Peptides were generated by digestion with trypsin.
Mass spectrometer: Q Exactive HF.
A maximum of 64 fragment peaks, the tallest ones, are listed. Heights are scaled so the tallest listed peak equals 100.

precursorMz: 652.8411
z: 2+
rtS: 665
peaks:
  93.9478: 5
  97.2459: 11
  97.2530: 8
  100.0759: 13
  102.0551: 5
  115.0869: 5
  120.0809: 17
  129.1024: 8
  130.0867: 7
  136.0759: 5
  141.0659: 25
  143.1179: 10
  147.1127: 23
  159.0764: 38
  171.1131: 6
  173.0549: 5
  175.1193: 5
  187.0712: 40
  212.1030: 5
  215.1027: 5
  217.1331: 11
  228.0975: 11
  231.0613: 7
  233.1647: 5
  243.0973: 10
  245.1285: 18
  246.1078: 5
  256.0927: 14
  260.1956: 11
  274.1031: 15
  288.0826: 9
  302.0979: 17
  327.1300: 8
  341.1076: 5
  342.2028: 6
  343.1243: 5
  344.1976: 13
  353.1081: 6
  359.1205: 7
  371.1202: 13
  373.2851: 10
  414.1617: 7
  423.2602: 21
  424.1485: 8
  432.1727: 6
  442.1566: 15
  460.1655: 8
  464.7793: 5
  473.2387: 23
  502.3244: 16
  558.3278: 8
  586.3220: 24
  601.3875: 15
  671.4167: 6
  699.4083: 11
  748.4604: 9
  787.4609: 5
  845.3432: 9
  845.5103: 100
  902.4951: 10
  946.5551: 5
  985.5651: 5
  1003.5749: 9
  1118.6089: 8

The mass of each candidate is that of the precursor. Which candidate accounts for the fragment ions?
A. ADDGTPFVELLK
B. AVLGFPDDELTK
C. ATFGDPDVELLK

(A)
The b and y ions that match come to 15 for A, 2 for B and 5 for C.

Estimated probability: 99%
Peak identities: 147.1127 y_1, 260.1956 y_2, 373.2851 y_3, 502.3244 y_4, 601.3875 y_5, 748.4604 y_6, 845.5103 y_7, 423.2602 y_7++, 946.5551 y_8, 1003.5749 y_9, 1118.6089 y_10, 187.0712 b_2, 302.0979 b_3, 359.1205 b_4, 460.1655 b_5, 129.1024 y_1-H2O, 130.0867 y_1-NH3, 464.7793 y_8-H2O++, 985.5651 y_9-H2O, 341.1076 b_4-H2O, 442.1566 b_5-H2O, 159.0764 a_2, 274.1031 a_3, 432.1727 a_5, 173.0549 int. DG, 217.1331 int. PF-CO, 231.0613 int. DD, 245.1285 int. PF, 288.0826 int. DDG, 342.2028 int. VEL, 344.1976 int. PFV, 473.2387 int. PFVE, 586.3220 int. PFVEL, 699.4083 int. PFVELL, 102.0551 imm. E, 120.0809 imm. F